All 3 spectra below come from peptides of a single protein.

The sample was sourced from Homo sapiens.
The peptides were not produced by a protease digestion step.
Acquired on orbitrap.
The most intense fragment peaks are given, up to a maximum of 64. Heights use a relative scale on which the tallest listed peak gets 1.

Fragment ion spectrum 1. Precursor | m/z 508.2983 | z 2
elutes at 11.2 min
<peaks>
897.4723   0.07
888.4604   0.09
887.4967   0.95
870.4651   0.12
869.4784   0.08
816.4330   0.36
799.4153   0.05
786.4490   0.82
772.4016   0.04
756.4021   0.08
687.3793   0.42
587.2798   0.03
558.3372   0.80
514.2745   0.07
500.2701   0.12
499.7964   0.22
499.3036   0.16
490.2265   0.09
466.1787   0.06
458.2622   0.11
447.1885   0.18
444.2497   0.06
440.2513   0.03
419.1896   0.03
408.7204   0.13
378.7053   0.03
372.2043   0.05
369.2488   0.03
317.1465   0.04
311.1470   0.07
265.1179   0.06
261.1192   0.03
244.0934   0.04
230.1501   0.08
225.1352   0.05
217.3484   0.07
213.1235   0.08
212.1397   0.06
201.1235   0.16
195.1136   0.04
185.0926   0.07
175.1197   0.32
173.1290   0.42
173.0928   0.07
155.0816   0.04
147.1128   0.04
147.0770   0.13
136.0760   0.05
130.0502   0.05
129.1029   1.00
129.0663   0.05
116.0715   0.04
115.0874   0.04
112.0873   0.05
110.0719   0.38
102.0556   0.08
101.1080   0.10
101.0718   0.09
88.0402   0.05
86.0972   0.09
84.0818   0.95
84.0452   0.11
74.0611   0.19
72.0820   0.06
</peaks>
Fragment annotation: imm. V = 72.08; imm. T = 74.06; imm. E-H2O = 84.05; imm. K-NH3 = 84.08; a1 = 101.11; imm. E = 102.06; imm. R-NH3 = 112.09; y1 = 175.12; b2-H2O = 212.14; b2-NH3 = 213.12; b2 = 230.15; b4-H2O = 440.25; y8++ = 444.25; b4 = 458.26; y5 = 558.34; y6 = 687.38; y7 = 786.45; y8-H2O = 869.48; y8-NH3 = 870.47; y8 = 887.50
Shortlist:
  KTVEPTGKR 0.99

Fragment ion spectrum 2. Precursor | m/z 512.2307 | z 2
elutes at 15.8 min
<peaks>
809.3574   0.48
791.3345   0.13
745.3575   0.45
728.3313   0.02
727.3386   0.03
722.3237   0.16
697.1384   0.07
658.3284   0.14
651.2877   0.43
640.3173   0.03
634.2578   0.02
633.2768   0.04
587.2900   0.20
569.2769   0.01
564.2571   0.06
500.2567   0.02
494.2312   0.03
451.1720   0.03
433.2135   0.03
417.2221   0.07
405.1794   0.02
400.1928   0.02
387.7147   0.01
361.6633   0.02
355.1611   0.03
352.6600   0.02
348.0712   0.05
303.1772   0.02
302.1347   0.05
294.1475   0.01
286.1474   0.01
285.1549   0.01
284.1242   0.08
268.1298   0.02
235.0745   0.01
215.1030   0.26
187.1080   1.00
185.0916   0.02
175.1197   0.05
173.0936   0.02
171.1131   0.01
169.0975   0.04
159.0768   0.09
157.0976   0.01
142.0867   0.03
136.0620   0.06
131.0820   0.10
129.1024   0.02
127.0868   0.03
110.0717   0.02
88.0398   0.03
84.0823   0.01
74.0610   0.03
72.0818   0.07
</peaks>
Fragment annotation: imm. V = 72.08; a1 = 88.04; int SA-CO = 131.08; int SA = 159.08; y1 = 175.12; a2 = 187.11; b2 = 215.10; int SM(+15.99) = 235.07; b3-H2O = 284.12; y2-NH3 = 286.15; b3 = 302.13; y2 = 303.18; y6-H2O++ = 352.66; b4-H2O = 355.16; y6++ = 361.66; y3-NH3 = 400.19; y7++ = 405.18; y3 = 417.22; y4-CH4SO = 500.26; y4 = 564.26; y5-CH4SO = 587.29; y5-H2O = 633.28; y5-NH3 = 634.26; y5 = 651.29; y6-CH4SO = 658.33; y6 = 722.32; y7-CH4SO = 745.36; y7 = 809.36
Shortlist:
  DVSASM(+15.99)NQR 0.99

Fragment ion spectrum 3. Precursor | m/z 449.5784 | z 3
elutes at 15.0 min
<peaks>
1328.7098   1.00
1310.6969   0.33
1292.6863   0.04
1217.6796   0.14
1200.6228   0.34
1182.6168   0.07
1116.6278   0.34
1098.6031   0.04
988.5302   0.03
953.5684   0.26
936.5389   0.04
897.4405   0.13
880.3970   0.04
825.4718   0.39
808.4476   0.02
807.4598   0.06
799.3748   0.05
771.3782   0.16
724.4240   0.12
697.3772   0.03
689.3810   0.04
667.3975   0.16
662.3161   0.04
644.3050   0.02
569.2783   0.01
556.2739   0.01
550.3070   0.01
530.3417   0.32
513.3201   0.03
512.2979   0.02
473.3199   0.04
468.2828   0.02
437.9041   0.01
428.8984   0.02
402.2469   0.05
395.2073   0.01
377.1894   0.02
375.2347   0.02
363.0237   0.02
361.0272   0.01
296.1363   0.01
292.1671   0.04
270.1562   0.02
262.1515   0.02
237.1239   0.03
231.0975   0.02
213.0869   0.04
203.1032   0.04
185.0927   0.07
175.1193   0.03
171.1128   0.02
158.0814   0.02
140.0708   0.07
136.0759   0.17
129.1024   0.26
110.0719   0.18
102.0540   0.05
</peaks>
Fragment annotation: a1 = 102.05; imm. H = 110.07; y1-H2O = 129.10; imm. Y = 136.08; int GL = 171.11; a2 = 203.10; b2-H2O = 213.09; b2 = 231.10; int YK = 292.17; int TGH = 296.14; y9-H2O++ = 468.28; y4 = 473.32; y5-NH3 = 513.32; y5 = 530.34; y10-NH3++ = 550.31; b6-H2O = 662.32; y6 = 667.40; y7 = 724.42; b7-H2O = 799.37; y8-H2O = 807.46; y8-NH3 = 808.45; y8 = 825.47; y9-NH3 = 936.54; y9 = 953.57; y10 = 1116.63; b11-H2O = 1182.62; b11 = 1200.62; y11 = 1217.68
Shortlist:
  ETYKTGHGLRGK 0.99

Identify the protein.
RNA-binding protein RO60 (RO60, P10155).

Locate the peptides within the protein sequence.
ETYKTGHGLRGK (329-340), KTVEPTGKR (362-370), DVSASMNQR (376-384).

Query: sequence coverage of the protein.
They cover 30 of 538 residues (6%).